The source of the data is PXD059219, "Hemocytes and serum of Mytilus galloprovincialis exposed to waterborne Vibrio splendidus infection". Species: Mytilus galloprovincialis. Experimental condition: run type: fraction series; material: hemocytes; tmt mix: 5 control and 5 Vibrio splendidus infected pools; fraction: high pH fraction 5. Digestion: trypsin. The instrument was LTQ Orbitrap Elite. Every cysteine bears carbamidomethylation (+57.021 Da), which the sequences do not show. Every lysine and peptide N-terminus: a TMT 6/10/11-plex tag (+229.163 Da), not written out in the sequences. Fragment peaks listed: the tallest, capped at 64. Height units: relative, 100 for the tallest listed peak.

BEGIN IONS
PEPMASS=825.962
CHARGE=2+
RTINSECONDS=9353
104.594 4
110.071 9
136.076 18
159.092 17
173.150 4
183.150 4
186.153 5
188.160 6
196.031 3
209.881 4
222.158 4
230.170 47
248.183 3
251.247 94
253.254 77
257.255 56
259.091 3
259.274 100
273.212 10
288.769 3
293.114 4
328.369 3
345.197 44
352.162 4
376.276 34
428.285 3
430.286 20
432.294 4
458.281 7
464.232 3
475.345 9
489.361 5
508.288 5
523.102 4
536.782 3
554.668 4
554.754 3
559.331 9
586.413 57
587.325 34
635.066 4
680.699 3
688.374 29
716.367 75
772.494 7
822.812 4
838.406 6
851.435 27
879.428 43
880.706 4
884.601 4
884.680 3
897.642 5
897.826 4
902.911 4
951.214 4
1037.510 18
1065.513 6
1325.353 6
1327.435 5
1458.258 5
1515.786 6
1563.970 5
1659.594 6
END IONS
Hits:
  DIEEYWPLK (confidence 0.99)
Chemical formula: C73[13C]8H121N13[15N]2O21
Theoretical neutral mass: 1649.9071 Da
Intensity explained: 49%
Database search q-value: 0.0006
Neutral mass: 1649.909 Da
Stretches of unproven order: none
Peak annotations: 136.076 is imm. Y, 159.092 is imm. W, 230.170 is cleaved tag, 345.197 is b1, 376.276 is y1, 430.286 is a2, 458.281 is b2, 489.361 is y2, 559.331 is a3, 586.413 is y3, 587.325 is b3, 688.374 is a4, 716.367 is b4, 772.494 is y4, 851.435 is a5, 879.428 is b5, 1037.510 is a6, 1065.513 is b6